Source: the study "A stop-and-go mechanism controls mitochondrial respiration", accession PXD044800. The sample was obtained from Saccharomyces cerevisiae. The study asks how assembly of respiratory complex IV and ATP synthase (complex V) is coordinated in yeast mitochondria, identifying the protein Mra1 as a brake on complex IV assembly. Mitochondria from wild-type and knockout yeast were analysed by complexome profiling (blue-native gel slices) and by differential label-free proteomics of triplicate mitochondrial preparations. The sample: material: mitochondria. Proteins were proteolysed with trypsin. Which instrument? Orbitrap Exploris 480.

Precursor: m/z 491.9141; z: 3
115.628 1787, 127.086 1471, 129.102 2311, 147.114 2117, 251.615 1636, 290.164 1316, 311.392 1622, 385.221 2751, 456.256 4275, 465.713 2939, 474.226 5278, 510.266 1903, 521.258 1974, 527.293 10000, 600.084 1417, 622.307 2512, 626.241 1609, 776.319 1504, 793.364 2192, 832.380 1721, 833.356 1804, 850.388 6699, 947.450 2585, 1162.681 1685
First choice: KQQAAPGGNTSEASK
Estimated confidence: 0.99
Other candidates: none
Modified residues: none; Chemical formula: C59H100N20O24; Precursor error: -1.0 ppm; Explained intensity: 78%; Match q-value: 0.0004; Protein match: Ras-like protein 2 (RAS2, P01120); Species: Saccharomyces cerevisiae; Stretches of unproven order: K1-Q3, G8-N9, S11-S14
Interpreted peaks:
* 129.102 = y1-H2O
* 147.114 = y1
* 385.221 = b3
* 456.256 = b4
* 465.713 = y10-NH3²⁺
* 474.226 = y10²⁺
* 510.266 = b5-NH3
* 521.258 = y5
* 527.293 = b5
* 622.307 = y6
* 793.364 = y8
* 832.380 = y9-H2O
* 833.356 = y9-NH3
* 850.388 = y9
* 947.450 = y10